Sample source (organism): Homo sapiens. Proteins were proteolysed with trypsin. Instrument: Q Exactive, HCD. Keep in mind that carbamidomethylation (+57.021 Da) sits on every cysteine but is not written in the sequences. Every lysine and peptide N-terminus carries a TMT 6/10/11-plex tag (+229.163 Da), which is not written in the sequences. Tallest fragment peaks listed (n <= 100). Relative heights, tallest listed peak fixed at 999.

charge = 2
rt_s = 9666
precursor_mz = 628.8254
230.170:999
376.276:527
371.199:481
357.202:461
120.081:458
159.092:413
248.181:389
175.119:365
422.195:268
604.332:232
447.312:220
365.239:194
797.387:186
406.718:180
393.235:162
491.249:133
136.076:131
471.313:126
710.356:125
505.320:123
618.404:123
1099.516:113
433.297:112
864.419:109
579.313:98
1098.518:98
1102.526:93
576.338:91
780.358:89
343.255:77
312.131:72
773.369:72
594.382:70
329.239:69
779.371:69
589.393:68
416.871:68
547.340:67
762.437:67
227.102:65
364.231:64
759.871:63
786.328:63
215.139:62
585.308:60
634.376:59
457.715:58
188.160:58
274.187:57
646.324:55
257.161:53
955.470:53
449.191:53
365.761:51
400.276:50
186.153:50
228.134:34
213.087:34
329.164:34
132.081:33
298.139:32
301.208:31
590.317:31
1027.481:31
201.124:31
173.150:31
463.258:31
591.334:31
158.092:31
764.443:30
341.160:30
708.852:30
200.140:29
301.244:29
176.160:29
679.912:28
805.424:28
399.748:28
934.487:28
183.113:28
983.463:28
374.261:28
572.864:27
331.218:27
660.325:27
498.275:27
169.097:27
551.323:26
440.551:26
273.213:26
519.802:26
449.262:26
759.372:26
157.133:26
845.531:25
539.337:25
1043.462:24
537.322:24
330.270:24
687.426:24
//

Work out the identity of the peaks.
175.119 [y1], 274.187 [y2], 864.419 [y6], 393.235 [b1], 579.313 [b2], 710.356 [b3], 797.387 [b4], 983.463 [b5], 158.092 [y1-NH3], 257.161 [y2-NH3], 660.325 [y5-H2O], 779.371 [b4-H2O], 365.239 [a1], 551.323 [a2], 955.470 [a5], 136.076 [immonium Y], 159.092 [immonium W], 230.170 [whole tag]

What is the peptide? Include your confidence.
- YWMSWVR (98%)